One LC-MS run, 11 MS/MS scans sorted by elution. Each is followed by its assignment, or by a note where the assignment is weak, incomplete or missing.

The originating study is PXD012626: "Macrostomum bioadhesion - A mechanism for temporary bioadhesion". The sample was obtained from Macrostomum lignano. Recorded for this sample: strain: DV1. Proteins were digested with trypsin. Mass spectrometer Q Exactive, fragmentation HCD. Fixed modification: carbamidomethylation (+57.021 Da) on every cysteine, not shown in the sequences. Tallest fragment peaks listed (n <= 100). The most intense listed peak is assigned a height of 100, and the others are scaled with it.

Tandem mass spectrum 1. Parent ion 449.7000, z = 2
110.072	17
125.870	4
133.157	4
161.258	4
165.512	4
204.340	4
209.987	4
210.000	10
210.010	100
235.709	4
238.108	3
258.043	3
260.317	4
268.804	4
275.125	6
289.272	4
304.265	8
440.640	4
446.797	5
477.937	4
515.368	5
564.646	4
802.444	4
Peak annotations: no ion series assigned
Proposed peptide: no peptide assigned

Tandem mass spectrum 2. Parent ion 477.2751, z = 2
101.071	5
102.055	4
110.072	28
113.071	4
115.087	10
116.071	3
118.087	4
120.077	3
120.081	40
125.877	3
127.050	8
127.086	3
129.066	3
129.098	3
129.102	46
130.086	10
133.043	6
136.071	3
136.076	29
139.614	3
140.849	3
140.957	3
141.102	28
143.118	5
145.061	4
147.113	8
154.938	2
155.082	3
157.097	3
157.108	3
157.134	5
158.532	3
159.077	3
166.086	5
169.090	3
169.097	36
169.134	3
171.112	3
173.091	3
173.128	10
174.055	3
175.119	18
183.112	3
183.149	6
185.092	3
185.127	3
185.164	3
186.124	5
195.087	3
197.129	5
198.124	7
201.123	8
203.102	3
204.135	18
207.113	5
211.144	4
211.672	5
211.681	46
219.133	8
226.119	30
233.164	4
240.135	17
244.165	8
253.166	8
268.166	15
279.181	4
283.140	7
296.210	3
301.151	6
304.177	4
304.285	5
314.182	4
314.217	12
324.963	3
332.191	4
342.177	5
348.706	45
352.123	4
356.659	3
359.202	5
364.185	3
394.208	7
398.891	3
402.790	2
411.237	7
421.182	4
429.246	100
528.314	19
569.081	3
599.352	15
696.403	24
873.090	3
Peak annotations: 101.07 -> Imm-Q, 127.05 -> b2-H2O+, 129.10 -> y1-H2O+, 130.09 -> y1-NH3+, 145.06 -> b2+, 147.11 -> y1+, 186.12 -> y2-H2O+, 204.14 -> y2+, 240.14 -> b3-H2O+, 268.17 -> int PAV, 283.14 -> int PQG, 314.18 -> y3-H2O+, 332.19 -> y3+, 348.71 -> y7++, 411.24 -> y4-H2O+, 429.25 -> y4+, 528.31 -> y5+, 599.35 -> y6+, 696.40 -> y7+
Proposed peptide: GSLPAVPQGK - almost certain, 99%
Mods: none | Calculated monoisotopic mass: 952.5342 Da | Precursor mass error: +1.5 ppm | Protein match: Histone H2A (A0A1I8IR38) | Species: Macrostomum lignano

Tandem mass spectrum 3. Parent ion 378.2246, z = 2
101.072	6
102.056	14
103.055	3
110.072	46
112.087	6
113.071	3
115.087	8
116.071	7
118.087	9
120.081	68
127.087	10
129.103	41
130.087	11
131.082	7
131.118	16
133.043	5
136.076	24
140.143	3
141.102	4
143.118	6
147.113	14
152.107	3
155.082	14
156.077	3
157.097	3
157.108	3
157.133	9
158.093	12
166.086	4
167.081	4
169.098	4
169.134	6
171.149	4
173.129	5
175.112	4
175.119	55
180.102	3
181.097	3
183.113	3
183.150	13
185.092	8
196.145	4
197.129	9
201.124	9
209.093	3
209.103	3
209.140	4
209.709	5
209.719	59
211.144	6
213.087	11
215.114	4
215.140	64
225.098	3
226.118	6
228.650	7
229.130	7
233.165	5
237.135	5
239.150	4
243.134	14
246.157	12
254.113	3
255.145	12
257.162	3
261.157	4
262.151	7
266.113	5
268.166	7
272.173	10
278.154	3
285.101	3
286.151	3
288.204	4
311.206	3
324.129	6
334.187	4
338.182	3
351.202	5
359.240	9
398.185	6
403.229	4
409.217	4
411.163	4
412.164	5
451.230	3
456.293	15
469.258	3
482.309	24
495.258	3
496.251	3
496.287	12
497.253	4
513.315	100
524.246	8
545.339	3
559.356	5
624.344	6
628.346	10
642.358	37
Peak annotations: 102.06 -> Imm-E, 112.09 -> Imm-R-NH3, 157.11 -> y1-H2O+, 158.09 -> y1-NH3+, 175.12 -> y1+, 215.14 -> a2+, 228.65 -> y4++, 229.13 -> y2-NH3+, 243.13 -> b2+, 246.16 -> y2+, 257.16 -> y5++, 268.17 -> int GPL, 359.24 -> y3+, 456.29 -> y4+, 496.29 -> y5-NH3+, 513.32 -> y5+, 624.34 -> y6-H2O+, 642.36 -> y6+
Proposed peptide: LEGPLAR - highly likely, 95%
Mods: none | Calculated monoisotopic mass: 754.4337 Da | Precursor mass error: +1.2 ppm

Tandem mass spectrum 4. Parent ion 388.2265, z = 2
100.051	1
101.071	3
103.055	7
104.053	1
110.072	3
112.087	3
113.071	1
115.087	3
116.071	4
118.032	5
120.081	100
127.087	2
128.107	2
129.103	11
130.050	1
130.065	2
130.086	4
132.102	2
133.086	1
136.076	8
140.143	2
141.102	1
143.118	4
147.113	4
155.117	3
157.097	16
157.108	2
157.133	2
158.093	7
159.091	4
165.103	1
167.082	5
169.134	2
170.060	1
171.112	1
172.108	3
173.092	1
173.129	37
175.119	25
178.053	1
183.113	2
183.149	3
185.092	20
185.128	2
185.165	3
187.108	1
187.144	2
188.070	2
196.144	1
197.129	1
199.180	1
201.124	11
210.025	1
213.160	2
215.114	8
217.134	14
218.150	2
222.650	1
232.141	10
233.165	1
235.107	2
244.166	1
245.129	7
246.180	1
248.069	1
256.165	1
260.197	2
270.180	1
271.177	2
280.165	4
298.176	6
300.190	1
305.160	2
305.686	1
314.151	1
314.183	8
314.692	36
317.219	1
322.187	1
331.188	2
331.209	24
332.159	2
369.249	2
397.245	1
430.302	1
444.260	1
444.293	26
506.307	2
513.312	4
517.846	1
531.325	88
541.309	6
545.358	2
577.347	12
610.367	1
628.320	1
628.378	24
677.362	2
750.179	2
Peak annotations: 104.05 -> Imm-M, 112.09 -> Imm-R-NH3, 157.11 -> y1-H2O+, 158.09 -> y1-NH3+, 173.13 -> a2+, 175.12 -> y1+, 183.11 -> b2-H2O+, 201.12 -> b2+, 215.11 -> y2-NH3+, 222.65 -> y4++, 232.14 -> y2+, 270.18 -> int LVG, 314.15 -> b3-H2O+, 314.18 -> y3-NH3+, 331.21 -> y3+, 444.29 -> y4+
Proposed peptide: ISMLVGR - more likely than not, 75%

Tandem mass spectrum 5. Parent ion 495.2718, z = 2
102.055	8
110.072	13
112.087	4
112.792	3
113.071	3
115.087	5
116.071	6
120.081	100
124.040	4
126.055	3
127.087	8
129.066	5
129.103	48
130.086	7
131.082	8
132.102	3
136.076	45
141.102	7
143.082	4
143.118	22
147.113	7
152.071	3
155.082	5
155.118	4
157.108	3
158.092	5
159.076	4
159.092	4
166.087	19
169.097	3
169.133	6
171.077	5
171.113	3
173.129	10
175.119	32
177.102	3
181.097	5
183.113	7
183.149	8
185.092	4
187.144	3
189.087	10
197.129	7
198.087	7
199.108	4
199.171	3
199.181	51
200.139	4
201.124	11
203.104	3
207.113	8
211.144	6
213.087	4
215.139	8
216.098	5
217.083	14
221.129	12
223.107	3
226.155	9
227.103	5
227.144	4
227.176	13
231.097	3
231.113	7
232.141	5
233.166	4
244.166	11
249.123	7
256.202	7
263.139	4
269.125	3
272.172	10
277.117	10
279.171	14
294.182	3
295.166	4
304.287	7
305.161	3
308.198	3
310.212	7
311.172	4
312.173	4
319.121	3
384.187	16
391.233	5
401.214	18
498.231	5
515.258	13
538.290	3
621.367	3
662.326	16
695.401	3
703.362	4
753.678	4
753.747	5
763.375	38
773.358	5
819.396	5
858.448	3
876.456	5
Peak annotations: 102.06 -> Imm-E, 112.09 -> Imm-R-NH3, 120.08 -> Imm-F, 157.11 -> y1-H2O+, 158.09 -> y1-NH3+, 175.12 -> y1+, 199.18 -> a2+, 227.18 -> b2+, 310.21 -> b3-H2O+, 384.19 -> y3-NH3+, 401.21 -> y3+, 498.23 -> y4-NH3+, 515.26 -> y4+, 662.33 -> y5+, 763.38 -> y6+, 858.45 -> y7-H2O+, 876.46 -> y7+
Proposed peptide: LLTFNPER - highly likely, 90%
Mods: none | Calculated monoisotopic mass: 988.5342 Da | Precursor mass error: -5.2 ppm

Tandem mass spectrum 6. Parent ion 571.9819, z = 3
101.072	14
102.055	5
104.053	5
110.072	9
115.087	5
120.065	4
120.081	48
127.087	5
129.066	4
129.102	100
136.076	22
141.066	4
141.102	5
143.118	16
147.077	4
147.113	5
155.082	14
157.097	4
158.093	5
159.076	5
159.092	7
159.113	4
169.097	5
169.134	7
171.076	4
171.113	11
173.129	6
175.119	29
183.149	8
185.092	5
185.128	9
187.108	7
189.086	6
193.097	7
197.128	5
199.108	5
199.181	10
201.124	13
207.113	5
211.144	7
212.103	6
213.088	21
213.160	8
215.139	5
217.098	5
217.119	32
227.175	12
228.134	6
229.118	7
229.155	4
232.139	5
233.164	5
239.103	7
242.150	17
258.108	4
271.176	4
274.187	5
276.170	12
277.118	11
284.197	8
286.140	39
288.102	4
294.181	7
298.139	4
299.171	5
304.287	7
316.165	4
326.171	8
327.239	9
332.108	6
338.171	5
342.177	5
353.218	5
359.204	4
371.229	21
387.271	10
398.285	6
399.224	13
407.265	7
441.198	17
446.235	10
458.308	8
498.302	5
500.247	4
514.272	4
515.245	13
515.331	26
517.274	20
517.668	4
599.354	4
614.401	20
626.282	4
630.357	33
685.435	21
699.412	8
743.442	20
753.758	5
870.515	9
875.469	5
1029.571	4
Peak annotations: 101.07 -> Imm-Q, 120.08 -> Imm-F, 158.09 -> y1-NH3+, 175.12 -> y1+, 274.19 -> y2+, 276.17 -> b2+, 387.27 -> y3+, 498.30 -> y4-NH3+, 515.33 -> y4+, 614.40 -> y5+, 685.44 -> y6+, 870.52 -> y8+
Proposed peptide: FKPDLDQGQAVQLVR - almost certain, 98%
Mods: none | Calculated monoisotopic mass: 1712.9210 Da | Precursor mass error: +1.7 ppm

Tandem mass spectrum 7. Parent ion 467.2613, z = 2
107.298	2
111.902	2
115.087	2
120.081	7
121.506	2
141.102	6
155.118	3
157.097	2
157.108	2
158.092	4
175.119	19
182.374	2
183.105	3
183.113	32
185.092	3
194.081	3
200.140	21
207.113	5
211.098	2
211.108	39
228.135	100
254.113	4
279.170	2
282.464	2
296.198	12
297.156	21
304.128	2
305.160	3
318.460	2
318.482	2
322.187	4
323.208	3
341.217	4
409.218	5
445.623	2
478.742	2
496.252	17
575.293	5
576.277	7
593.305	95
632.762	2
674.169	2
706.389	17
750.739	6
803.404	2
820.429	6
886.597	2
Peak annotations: 157.11 -> y1-H2O+, 158.09 -> y1-NH3+, 175.12 -> y1+, 200.14 -> a2+, 211.11 -> b2-NH3+, 228.14 -> b2+, 297.16 -> y5++, 323.21 -> b3-H2O+, 341.22 -> b3+, 409.22 -> y7-NH3++, 576.28 -> y5-NH3+, 593.31 -> y5+, 706.39 -> y6+
Proposed peptide: VQLM(ox)SALR - less likely, 35%

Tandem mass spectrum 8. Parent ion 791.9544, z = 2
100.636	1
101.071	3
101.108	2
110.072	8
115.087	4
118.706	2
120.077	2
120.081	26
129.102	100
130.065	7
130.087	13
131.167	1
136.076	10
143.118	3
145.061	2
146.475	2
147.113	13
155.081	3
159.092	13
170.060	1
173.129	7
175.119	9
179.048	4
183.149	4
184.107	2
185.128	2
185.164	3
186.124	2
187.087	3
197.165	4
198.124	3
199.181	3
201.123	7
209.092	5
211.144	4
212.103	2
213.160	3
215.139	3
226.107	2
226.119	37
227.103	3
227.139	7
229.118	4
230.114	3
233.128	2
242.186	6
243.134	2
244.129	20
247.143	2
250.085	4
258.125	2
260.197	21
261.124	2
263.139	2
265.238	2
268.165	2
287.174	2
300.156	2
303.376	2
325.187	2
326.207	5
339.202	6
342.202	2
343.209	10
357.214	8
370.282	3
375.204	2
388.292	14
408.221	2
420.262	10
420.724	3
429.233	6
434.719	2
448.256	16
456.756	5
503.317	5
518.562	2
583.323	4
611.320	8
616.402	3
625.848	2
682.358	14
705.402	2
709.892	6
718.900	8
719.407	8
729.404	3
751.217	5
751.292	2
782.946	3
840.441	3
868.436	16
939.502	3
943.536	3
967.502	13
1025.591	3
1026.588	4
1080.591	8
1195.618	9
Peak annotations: no ion series assigned
Proposed peptide: unidentified

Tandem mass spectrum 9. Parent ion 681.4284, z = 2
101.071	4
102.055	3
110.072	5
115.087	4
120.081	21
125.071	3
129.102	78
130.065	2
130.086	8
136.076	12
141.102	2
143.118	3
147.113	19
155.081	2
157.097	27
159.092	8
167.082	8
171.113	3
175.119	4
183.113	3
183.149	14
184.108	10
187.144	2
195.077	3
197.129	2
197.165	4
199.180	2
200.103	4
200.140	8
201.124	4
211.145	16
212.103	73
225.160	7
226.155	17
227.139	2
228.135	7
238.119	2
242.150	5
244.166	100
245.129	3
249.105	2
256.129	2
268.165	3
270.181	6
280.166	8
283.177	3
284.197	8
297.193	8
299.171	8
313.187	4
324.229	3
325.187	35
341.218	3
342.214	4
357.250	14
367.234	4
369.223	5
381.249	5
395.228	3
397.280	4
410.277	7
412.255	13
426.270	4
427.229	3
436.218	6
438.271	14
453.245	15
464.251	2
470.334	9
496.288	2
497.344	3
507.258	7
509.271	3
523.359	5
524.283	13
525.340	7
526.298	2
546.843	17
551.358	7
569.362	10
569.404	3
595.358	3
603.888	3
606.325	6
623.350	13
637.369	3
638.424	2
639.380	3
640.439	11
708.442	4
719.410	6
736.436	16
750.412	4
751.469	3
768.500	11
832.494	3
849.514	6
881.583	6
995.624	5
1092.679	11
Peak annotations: 101.07 -> Imm-Q, 143.12 -> a2+, 171.11 -> b2+, 175.12 -> y1+, 270.18 -> b3+, 367.23 -> b4+, 410.28 -> a5+, 438.27 -> b5+, 523.36 -> a6+, 546.84 -> y9++, 551.36 -> b6+, 995.62 -> y8+, 1092.68 -> y9+
Proposed peptide: LGVPALPVQRRR - about even, 60%

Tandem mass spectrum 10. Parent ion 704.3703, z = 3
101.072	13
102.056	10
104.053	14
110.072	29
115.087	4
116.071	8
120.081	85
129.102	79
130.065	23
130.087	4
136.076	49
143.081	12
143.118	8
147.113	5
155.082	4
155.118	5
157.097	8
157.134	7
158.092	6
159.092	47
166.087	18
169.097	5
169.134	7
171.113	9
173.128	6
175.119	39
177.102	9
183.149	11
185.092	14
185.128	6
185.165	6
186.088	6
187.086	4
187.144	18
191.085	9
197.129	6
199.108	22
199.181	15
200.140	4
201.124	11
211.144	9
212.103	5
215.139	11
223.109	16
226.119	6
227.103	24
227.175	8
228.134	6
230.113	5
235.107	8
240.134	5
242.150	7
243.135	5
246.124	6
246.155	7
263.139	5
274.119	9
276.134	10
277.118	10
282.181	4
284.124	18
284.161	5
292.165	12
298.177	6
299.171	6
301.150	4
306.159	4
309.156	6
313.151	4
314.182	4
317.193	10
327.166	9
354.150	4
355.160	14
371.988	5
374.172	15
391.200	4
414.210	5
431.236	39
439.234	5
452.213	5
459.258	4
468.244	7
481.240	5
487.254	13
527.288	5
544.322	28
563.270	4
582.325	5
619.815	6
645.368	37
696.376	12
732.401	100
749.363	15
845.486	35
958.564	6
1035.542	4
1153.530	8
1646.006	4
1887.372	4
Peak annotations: 102.06 -> Imm-E, 115.09 -> int AA-CO, 120.08 -> Imm-F, 136.08 -> Imm-Y, 143.08 -> int AA, 157.10 -> int SP-CO, 157.13 -> int AL-CO, 158.09 -> y1-NH3+, 159.09 -> Imm-W, 173.13 -> int LS-CO, 175.12 -> y1+, 185.09 -> int SP, 185.13 -> int AL, 186.09 -> int NA, 187.14 -> int TL-CO, 197.13 -> int TL-H2O, 199.11 -> int PE-CO, 199.18 -> int LL-CO, 200.14 -> int LN-CO, 201.12 -> int LS, 215.14 -> int TL, 227.10 -> int PE, 227.18 -> int LL, 228.13 -> int LN, 235.11 -> int FS, 242.15 -> int GAL, 246.12 -> int SW-CO, 246.16 -> y2+, 274.12 -> int SW, 284.12 -> int PEG, 292.17 -> b2+, 299.17 -> int LNA, 314.18 -> y6-H2O++, 317.19 -> y3+, 355.16 -> int PEGA, 414.21 -> y4-NH3+, 431.24 -> y4+, 439.23 -> b3+, 468.24 -> int PEGAL, 527.29 -> y5-NH3+, 544.32 -> y5+, 645.37 -> y6+, 732.40 -> y7+, 845.49 -> y8+, 958.56 -> y9+, 1153.53 -> b10+
Proposed peptide: YKFSWSPEGALLSTLNAAR - almost certain, 98%
Mods: none | Calculated monoisotopic mass: 2110.0847 Da | Precursor mass error: +2.0 ppm

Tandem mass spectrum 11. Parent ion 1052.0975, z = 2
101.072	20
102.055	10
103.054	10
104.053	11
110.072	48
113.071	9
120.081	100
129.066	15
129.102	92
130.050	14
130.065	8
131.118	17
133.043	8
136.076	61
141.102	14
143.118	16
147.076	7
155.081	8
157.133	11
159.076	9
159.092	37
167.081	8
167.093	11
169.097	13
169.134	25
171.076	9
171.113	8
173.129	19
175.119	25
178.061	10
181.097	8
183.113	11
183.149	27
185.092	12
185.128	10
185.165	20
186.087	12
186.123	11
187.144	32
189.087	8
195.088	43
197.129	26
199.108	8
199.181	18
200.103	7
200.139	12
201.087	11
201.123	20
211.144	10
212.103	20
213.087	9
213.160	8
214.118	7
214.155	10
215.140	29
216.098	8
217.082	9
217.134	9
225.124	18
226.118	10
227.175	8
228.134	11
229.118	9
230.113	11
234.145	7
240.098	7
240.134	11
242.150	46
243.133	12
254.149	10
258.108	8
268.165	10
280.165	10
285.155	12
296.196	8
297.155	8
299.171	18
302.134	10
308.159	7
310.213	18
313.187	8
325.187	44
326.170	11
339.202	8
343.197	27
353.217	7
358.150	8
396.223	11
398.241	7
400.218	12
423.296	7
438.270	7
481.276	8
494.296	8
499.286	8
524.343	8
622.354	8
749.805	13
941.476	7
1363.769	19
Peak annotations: 101.07 -> Imm-Q, 104.05 -> Imm-M, 120.08 -> Imm-F, 129.10 -> y1-H2O+, 214.16 -> a2+, 225.12 -> b2-NH3+, 234.15 -> y2+, 242.15 -> b2+, 285.16 -> int ANV, 296.20 -> int VPV, 299.17 -> int IAN, 310.21 -> int PVL, 325.19 -> b3-H2O+, 326.17 -> b3-NH3+, 343.20 -> b3+, 398.24 -> int IANV, 400.22 -> int TIAN, 423.30 -> int PVLI, 438.27 -> b4-H2O+, 494.30 -> y4+, 524.34 -> int PVLIT, 622.35 -> y5+, 941.48 -> y8+, 1363.77 -> y12+
Proposed peptide: LQTIANVPVLITSMQFLSK - more likely than not, 80%